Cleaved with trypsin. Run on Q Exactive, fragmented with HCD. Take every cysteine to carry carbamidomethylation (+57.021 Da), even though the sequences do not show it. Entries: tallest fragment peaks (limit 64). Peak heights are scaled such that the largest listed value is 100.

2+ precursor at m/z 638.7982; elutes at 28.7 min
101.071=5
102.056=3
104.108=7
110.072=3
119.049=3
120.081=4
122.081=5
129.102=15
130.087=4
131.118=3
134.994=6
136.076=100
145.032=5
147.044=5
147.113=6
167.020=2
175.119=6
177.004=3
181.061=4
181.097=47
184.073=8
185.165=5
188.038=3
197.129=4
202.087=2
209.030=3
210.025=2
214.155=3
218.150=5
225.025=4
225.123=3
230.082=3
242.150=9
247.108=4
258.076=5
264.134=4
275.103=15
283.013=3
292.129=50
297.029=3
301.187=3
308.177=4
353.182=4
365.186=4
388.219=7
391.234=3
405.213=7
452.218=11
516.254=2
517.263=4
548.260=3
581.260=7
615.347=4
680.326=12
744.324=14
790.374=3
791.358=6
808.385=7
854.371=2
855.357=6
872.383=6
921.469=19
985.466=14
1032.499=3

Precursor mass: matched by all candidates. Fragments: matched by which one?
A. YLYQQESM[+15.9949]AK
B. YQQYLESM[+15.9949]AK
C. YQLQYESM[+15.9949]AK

C fits best. b and y ions matched to peaks: 5 for A, 7 for B and 10 for C.

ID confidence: 99%
Labelled peaks: 147.113 (y1); 218.150 (y2); 365.186 (y3); 452.218 (y4); 581.260 (y5); 744.324 (y6); 872.383 (y7); 985.466 (y8); 292.129 (b2); 405.213 (b3); 129.102 (y1-H2O); 130.087 (y1-NH3); 301.187 (y3-CH4SO); 388.219 (y4-CH4SO); 517.263 (y5-CH4SO); 680.326 (y6-CH4SO); 808.385 (y7-CH4SO); 854.371 (y7-H2O); 855.357 (y7-NH3); 921.469 (y8-CH4SO); 548.260 (y9-H2O²⁺); 275.103 (b2-NH3); 264.134 (a2); 214.155 (int. QL-CO); 242.150 (int. QL); 101.071 (Q immonium); 102.056 (E immonium); 136.076 (Y immonium)